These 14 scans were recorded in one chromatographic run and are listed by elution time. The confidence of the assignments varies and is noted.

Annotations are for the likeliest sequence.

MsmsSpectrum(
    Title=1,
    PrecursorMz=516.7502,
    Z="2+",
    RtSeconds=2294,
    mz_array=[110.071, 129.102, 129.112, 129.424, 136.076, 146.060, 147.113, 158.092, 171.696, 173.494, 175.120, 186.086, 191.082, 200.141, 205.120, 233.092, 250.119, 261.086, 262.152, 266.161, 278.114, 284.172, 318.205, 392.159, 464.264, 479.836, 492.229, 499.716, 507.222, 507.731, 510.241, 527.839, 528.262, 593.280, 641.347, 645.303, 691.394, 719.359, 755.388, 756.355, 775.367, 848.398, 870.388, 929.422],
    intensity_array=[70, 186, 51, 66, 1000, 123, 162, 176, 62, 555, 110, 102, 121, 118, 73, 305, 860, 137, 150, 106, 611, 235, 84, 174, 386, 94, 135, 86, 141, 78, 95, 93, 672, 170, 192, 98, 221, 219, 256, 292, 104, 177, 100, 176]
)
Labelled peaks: y1 +K 147.113, y2 +H 284.172, y4 +PM(ox) 528.262, y5 +L 641.347, y6 +N 755.388, b2 +NY 278.114, b3 +N 392.159, y1-H2O 129.102, y2-H2O 266.161, y4-CH4SO 464.264, y6-CH4SO 691.394, b2-NH3 261.086, a2 250.119, immonium H 110.071, immonium Y 136.076
Call: NYNLPM(ox)HK
ID confidence: confident, 99%
Alternative assignments: -

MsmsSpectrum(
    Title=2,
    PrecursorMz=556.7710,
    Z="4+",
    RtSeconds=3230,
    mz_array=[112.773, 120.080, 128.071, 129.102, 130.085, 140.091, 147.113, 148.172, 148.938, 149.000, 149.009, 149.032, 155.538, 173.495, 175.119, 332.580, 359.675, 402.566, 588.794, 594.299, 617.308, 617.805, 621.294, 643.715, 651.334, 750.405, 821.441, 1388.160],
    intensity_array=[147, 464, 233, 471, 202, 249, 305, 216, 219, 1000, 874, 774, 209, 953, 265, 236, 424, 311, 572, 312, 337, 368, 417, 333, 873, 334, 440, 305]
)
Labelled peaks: y1 +K 147.113, y6 651.334, y7 +V 750.405, y8 +A 821.441, y11++ +PEE 588.794, y12++ +G 617.308, b5 621.294, b6++ +P 359.675, y1-H2O 129.102, y1-NH3 130.085, immonium F 120.080, y12++ iso1 617.805
Call: FSKEEPVSSGPEEAVGK(cm)SSSK
ID confidence: doubtful, 35%
Alternative assignments: -

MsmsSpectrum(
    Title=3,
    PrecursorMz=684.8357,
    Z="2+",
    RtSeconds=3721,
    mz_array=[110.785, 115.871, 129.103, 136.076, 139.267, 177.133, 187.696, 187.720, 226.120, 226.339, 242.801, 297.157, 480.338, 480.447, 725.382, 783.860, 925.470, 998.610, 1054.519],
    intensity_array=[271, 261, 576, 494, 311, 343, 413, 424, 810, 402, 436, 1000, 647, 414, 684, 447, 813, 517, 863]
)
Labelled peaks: no assignments
Call: no peptide assigned

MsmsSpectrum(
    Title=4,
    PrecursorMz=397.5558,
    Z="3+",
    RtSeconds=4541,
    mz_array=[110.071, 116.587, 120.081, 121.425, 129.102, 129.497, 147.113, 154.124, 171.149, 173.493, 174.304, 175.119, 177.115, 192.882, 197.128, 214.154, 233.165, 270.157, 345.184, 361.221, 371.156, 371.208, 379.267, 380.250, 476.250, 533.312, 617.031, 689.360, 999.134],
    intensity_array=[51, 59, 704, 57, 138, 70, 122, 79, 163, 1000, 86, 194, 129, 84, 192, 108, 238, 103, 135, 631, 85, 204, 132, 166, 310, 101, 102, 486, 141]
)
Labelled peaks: y1 +R 175.119, y2 +K(cm) 361.221, y3 +D 476.250, y6 +GGV 689.360, y6++ 345.184, b3-H2O 371.208, a2 214.154, immonium F 120.081
Call: QIFLGGVDK(cm)R
ID confidence: tentative, 40%
Alternative assignments: -

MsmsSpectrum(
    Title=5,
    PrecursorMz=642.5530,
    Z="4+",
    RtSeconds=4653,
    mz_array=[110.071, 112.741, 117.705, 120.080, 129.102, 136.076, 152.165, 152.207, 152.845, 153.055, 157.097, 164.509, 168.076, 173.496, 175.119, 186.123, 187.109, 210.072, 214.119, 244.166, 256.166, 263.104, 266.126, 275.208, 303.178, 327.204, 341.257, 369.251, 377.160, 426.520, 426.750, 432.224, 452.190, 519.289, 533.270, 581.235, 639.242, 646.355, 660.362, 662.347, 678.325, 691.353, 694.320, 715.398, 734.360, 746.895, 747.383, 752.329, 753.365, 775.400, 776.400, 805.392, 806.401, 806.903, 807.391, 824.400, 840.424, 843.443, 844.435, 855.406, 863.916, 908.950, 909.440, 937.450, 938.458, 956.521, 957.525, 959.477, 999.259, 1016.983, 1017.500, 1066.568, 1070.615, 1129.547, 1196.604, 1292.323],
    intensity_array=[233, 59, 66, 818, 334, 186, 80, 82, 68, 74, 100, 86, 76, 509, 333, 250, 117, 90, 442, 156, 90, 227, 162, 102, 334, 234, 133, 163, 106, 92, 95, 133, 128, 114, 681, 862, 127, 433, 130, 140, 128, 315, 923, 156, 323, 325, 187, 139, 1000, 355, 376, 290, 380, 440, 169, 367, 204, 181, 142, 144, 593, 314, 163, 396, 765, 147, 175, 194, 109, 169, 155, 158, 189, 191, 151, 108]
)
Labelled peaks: y1 +R 175.119, y2 +Q 303.178, y3 +E 432.224, y4 +T 533.270, y5 +I 646.355, y6 +E 775.400, y7 +Y 938.458, y8 +K 1066.568, y10++ +K(cm)E 691.353, y12++ +TE 806.401, y13++ +D 863.916, y14++ +F 937.450, b2 +HQ 266.126, b4 +EG 452.190, b5 +E 581.235, b6 +I 694.320, y13-NH3++ 855.406, b3-H2O 377.160, FD internal 263.104, immonium H 110.071, immonium F 120.080, immonium Y 136.076, y12++ iso1 806.903
Call: HQEGEIFDTEK(cm)EKYEITEQR
ID confidence: tentative, 60%
Alternative assignments: HQEGEIFDTEKEK(cm)YEITEQR [doubtful, 15%]
The doubt is over which residue is modified.

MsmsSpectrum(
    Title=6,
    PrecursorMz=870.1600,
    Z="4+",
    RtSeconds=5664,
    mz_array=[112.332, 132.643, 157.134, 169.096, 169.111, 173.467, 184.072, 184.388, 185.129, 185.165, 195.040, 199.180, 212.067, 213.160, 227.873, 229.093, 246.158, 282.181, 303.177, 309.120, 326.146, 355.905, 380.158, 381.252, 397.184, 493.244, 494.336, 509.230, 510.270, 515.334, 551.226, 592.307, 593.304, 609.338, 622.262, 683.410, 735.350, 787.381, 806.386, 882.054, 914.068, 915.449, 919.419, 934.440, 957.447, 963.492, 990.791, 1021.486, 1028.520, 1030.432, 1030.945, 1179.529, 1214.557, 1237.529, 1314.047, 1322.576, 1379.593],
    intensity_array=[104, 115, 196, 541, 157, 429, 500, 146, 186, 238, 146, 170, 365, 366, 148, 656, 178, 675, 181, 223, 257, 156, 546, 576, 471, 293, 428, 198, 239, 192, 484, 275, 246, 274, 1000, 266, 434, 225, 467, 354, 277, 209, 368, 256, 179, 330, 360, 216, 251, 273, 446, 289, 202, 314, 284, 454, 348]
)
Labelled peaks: y2 +QR 303.177, y4 +SC(cm) 551.226, y5 +A 622.262, y6 +L 735.350, y7 +A 806.386, y8 +Q 934.440, y9 +S 1021.486, y13 1379.593, y18++ 1030.432, y21++ +GQI 1179.529, y25+++ 919.419, b2 +NN 229.093, b3 +P 326.146, b4 +A 397.184, b5 +I 510.270, b6 +V 609.338, b2-NH3 212.067, b3-NH3 309.120, b4-NH3 380.158, b5-NH3 493.244, b6-NH3 592.307, AI-CO internal 157.134, PA internal 169.096, AI internal 185.129, IV-CO internal 185.165, IV internal 213.160, PAI internal 282.181, PAIV internal 381.252, PAIVI internal 494.336
Call: NNPAIVIIGNNGQIHYDHQN(deam)DGASQALASC(cm)QR
ID confidence: fairly confident, 90%
Alternative assignments: -

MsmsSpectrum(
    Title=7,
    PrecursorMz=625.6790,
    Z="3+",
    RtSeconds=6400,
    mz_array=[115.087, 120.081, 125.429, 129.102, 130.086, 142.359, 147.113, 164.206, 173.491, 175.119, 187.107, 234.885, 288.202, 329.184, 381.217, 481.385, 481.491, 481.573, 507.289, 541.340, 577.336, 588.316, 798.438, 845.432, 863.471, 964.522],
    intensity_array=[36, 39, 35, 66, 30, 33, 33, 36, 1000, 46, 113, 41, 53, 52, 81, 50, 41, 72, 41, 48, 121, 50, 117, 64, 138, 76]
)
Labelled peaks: y1 +K 147.113, y3 +FS 381.217, y5 +PV 577.336, y8 +GQT 863.471, y9 +T 964.522, b3 +AAK(cm) 329.184, b5 +VL 541.340, b7 +EQ 798.438, y1-H2O 129.102, y1-NH3 130.086, a2 115.087, immonium F 120.081
Call: AAK(cm)VLEQLTGQTPVFSK
ID confidence: leaning, 70%
Alternative assignments: -

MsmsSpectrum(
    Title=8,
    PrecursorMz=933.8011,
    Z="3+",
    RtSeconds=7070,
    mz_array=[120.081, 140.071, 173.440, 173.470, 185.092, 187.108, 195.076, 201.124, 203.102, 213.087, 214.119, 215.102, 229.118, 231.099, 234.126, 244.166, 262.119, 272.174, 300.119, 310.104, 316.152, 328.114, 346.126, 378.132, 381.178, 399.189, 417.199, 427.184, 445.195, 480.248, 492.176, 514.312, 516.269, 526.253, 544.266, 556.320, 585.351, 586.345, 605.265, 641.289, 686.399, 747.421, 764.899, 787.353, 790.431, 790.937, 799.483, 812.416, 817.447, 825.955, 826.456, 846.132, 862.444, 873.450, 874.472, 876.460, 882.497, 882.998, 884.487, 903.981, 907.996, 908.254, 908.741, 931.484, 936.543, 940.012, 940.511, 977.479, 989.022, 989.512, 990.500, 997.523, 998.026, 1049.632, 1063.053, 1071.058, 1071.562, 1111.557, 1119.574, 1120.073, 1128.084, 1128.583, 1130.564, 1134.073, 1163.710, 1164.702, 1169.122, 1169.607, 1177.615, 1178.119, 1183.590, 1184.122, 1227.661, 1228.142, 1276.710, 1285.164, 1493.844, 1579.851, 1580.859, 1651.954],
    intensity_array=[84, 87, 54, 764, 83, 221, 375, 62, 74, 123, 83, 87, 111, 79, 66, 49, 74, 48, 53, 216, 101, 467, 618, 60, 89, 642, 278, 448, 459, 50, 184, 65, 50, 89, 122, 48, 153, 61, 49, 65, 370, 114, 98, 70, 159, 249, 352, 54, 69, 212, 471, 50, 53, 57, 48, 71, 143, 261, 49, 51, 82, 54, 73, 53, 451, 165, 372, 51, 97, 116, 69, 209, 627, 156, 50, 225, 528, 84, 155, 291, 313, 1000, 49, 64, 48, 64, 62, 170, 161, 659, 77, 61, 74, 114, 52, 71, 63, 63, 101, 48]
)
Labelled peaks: y2 +PK 244.166, y4 +NR 514.312, y5 +A 585.351, y6 +T 686.399, y7 +L 799.483, y8 +H 936.543, y9 +L 1049.632, y13 1493.844, y13++ 747.421, y14 +S 1580.859, y14++ 790.937, y15++ +A 826.456, y16++ +I 882.998, y17++ +D 940.511, y18++ +D 998.026, y19++ +F 1071.562, y20++ +N 1128.583, y21++ +V 1178.119, y22++ +V 1227.661, y23++ +D 1285.164, b2 +ET 231.099, b3 +D 346.126, b4 +V 445.195, b5 +V 544.266, y15-H2O++ 817.447, y16-NH3++ 874.472, y17-H2O++ 931.484, y18-H2O++ 989.022, y18-NH3++ 989.512, y19-NH3++ 1063.053, y20-H2O++ 1119.574, y20-NH3++ 1120.073, y21-H2O++ 1169.122, y21-NH3++ 1169.607, b2-H2O 213.087, b3-H2O 328.114, b4-H2O 427.184, b5-H2O 526.253, b6-NH3 641.289, b7-H2O 787.353, a2 203.102, a5 516.269, VN internal 214.119, NF-CO internal 234.126, NF internal 262.119, TDV internal 316.152, FDD internal 378.132, NFDD internal 492.176, immonium F 120.081
Call: ETDVVNFDDIASSEN(deam)LLHLTANRPK
ID confidence: fairly confident, 85%
Alternative assignments: -

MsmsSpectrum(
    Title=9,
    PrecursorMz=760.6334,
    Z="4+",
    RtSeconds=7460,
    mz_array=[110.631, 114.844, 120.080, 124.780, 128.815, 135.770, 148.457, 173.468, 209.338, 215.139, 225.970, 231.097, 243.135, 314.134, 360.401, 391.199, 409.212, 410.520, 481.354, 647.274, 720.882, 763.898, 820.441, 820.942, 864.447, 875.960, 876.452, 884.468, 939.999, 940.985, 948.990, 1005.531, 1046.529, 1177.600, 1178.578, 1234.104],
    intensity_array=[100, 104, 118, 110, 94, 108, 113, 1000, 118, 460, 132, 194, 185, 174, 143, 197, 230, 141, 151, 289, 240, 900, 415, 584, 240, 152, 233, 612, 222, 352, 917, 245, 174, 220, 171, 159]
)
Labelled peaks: y12++ 763.898, y13++ +I 820.441, y14++ +Q 884.468, y15++ +E 948.990, y16++ +I 1005.531, b2 +EL 243.135, b21++ 1234.104, y14-NH3++ 875.960, a2 215.139, TE internal 231.097, y13++ iso1 820.942
Call: ELTTEIDNNIEQISSYK(cm)SEITELRR
ID confidence: doubtful, 30%
Alternative assignments: -

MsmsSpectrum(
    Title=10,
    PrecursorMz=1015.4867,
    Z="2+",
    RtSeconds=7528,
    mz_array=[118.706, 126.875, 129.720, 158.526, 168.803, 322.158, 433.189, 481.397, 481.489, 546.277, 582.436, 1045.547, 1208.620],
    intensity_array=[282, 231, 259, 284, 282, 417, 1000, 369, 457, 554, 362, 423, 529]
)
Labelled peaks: y3 +PC(cm)R 433.189, y4 +I 546.277, y9 1045.547, y10 +Y 1208.620, a2 322.158
Call: WYTVNSAYGDTIIIPC(cm)R
ID confidence: leaning, 65%
Alternative assignments: -

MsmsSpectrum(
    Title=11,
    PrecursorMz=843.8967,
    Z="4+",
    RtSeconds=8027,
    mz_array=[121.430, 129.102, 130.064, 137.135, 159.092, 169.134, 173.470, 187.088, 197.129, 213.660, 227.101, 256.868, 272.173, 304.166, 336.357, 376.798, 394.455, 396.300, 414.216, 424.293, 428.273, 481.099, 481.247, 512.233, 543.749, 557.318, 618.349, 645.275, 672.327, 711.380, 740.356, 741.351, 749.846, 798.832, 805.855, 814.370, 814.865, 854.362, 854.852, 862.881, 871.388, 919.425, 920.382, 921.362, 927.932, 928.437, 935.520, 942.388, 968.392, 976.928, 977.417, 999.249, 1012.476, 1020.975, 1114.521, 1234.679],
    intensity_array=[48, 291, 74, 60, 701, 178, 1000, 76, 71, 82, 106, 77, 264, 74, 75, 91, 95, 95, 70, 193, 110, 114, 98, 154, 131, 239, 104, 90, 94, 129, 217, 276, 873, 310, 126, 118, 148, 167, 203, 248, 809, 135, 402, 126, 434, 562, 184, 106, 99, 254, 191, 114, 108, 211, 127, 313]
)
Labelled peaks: y2 +PR 272.173, y3 +R 428.273, y4 +E 557.318, y7 +S(ph)ED 968.392, y13++ 798.832, y15++ +NE 920.382, y16++ +I 976.928, b4 424.293, b9 935.520, b12 +LDA 1234.679, y9-H3PO4++ 543.749, y13-H3PO4++ 749.846, y14-H3PO4++ 814.370, y14-H2O++ 854.362, y14-NH3++ 854.852, y15-H3PO4++ 871.388, y16-H3PO4++ 927.932, y17-H3PO4++ 1020.975, a4 396.300, VP-CO internal 169.134, VP internal 197.129, PE internal 227.101, WIN internal 414.216, immonium W 159.092, y14-H3PO4++ iso1 814.865, y16-H3PO4++ iso1 928.437
Call: KVPVPEGLDLDAWINEPLSDSES(ph)EDERPR
ID confidence: tentative, 55%
Alternative assignments: KVPVPEGLDLDAWINEPLSDS(ph)ESEDERPR [doubtful, 30%]
The doubt is over which residue is modified.

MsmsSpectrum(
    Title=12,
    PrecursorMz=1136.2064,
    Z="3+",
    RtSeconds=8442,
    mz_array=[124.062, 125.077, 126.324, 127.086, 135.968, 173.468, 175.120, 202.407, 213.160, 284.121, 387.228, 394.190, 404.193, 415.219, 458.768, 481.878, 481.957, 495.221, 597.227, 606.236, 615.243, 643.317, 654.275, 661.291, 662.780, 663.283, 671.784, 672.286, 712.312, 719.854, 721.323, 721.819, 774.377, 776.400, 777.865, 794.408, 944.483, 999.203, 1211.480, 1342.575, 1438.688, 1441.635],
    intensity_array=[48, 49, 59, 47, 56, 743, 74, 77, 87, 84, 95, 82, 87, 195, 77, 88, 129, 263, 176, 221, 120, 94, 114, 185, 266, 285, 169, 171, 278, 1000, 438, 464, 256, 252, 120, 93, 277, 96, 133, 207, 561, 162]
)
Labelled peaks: y1 +R 175.120, y3 +ND 404.193, y5 +QE 661.291, y6 +L 774.377, y8 +GL 944.483, y14 1438.688, y14++ 719.854, y15++ +L 776.400, b11++ 615.243, b12 +I 1342.575, b12++ 671.784, b13 +V 1441.635, b13++ 721.323, b14++ +I 777.865, b11-H2O 1211.480, b11-H2O++ 606.236, b12-H2O++ 662.780, b12-NH3++ 663.283, b13-H2O++ 712.312, IV internal 213.160, VISD internal 415.219, PGGPAD internal 495.221, b12++ iso1 672.286, b13++ iso1 721.819
Call: DNPHFEN(deam)GETSIVISDVLPGGPADGLLQENDR
ID confidence: leaning, 75%
Alternative assignments: DN(deam)PHFENGETSIVISDVLPGGPADGLLQENDR [doubtful, 15%]
The doubt is over which residue is modified.

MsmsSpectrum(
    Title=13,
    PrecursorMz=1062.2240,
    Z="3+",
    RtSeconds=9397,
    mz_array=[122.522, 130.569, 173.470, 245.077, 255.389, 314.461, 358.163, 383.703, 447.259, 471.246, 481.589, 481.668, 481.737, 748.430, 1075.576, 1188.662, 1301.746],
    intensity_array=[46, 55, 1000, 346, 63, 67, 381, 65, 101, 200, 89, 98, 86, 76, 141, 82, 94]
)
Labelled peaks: y3 +K(cm)NK 447.259, y9 1075.576, y10 +I 1188.662, y11 +L 1301.746, b2 +DE 245.077, b3 +L 358.163, b4 +I 471.246
Call: DELILEGNDIELVSNSAALIQQATTVK(cm)NK
ID confidence: doubtful, 35%
Alternative assignments: -

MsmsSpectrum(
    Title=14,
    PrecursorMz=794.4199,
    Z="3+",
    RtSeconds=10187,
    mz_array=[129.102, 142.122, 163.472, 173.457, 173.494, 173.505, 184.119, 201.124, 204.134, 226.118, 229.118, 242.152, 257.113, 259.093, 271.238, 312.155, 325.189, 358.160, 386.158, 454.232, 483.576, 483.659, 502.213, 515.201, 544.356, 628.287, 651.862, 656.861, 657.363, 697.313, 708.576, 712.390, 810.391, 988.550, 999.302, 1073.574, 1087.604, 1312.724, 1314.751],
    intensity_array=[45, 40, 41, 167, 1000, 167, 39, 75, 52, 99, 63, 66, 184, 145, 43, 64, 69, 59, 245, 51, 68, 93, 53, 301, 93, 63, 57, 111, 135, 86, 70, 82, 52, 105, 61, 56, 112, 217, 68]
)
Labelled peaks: y2 +GK 204.134, y5 +LNL 544.356, y9 988.550, y10 +V 1087.604, y12 +PQ 1312.724, y12++ 656.861, b2 +(fo)-EV 257.113, b3 +E 386.158, b4 +E 515.201, b5 +I 628.287, y1-H2O 129.102, b6-H2O 697.313, b7-H2O 810.391, a2 229.118, a3 358.160, PQV internal 325.189, PQVE internal 454.232, y12++ iso1 657.363
Call: (fo)-EVEEISLLQPQVEESVLNLGK
ID confidence: tentative, 40%
Alternative assignments: -

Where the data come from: The sample was taken from Homo sapiens. BioID proximity labelling in immortalized human podocytes with BirA-tagged RhoA, Rac1 and Cdc42 baits. Baits cover wild-type, nucleotide-free and constitutively active forms to map interactors of each nucleotide state. The sample: material: immortalized podocytes, streptavidin pulldown. Protein digestion was performed with trypsin. Note that the instrument was Orbitrap Fusion.